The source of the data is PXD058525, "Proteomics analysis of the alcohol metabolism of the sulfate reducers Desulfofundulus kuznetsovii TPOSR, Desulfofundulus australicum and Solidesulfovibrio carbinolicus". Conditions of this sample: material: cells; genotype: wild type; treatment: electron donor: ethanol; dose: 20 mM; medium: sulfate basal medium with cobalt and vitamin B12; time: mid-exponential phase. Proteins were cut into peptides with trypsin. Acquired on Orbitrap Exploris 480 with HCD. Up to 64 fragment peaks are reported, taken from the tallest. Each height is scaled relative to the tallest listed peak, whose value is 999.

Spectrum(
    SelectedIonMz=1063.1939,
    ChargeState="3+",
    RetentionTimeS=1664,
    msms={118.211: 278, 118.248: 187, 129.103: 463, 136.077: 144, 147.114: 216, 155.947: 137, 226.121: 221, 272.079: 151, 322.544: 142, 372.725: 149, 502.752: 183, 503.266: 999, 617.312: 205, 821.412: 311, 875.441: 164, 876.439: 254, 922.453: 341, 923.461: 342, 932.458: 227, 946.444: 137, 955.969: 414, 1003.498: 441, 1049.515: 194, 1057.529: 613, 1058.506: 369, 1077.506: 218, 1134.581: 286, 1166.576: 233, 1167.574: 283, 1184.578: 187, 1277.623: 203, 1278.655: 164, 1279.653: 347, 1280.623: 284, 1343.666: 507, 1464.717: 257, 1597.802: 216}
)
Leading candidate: RVNGEFTAGAYITTDKADNQITGFNPGAMK
Assignment confidence: probable
Next best: none
Theoretical neutral mass: 3186.5404 Da
Error: +6.1 ppm
Source protein: Carbohydrate kinase family protein (C3Y92_08735, A0A4P6HKX3)
Residues: 93-122
Fragment ions:
  129.103 y(1)-H2O
  136.077 Y immonium
  147.114 y(1)
  226.121 PGA internal
  503.266 y(5)
  617.312 y(6)
  821.412 y(8)
  875.441 b(8)
  922.453 y(9)
  923.461 y(9) 13C
  932.458 b(9)
  946.444 y(18)-NH3 2+
  955.969 b(18) 2+
  1003.498 b(10)
  1057.529 precursor-NH3 3+
  1166.576 b(11)
  1167.574 b(11) 13C
  1277.623 y(12)
  1279.653 b(12)
  1464.717 b(14)-NH3